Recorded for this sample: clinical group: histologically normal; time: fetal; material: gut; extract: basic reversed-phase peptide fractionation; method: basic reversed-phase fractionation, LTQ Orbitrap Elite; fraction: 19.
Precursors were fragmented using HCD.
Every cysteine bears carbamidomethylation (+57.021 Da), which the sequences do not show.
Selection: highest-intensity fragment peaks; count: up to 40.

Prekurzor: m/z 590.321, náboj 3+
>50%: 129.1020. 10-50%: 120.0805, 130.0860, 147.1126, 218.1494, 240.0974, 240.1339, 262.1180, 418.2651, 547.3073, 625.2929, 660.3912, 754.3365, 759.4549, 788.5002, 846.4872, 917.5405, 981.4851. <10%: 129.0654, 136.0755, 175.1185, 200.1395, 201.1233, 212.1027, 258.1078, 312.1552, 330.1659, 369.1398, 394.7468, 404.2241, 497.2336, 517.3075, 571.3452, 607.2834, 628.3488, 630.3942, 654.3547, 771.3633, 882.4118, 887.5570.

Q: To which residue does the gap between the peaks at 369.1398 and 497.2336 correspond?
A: The gap equals 128.0938 and corresponds to lysine (K), which has a residue mass of 128.0950.

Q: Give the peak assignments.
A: y1 +K at 147.1126; y2 +A at 218.1494; y4 +SL at 418.2651; y5 +E at 547.3073; y6 +I at 660.3912; y7++ +K at 394.7468; y8 +V at 887.5570; b2 +[Gln->pyro-Glu]-QQ at 240.0974; b3 +E at 369.1398; b4 +K at 497.2336; b5 +Q at 625.2929; b6 +E at 754.3365; y1-H2O at 129.1020; y1-NH3 at 130.0860; y2-H2O at 200.1395; y2-NH3 at 201.1233; y11-NH3++ at 628.3488; b5-H2O at 607.2834; a2 at 212.1027; internal-QE at 258.1078; internal-IES-H2O at 312.1552; internal-IES at 330.1659

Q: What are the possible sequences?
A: [Gln->pyro-Glu]-QQEKQEQVKIESLAK - very high

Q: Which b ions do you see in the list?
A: b2, b3, b4, b5 and b6.

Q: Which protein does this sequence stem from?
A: MICOS complex subunit MIC60 (IMMT, Q16891), residues 208 to 222.

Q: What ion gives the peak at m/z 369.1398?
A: The ion at m/z 369.1398 is b3, corresponding to the first 3 residues (QQE), charge 1+.

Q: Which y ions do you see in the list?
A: y1, y2, y4, y5, y6, y7 and y8.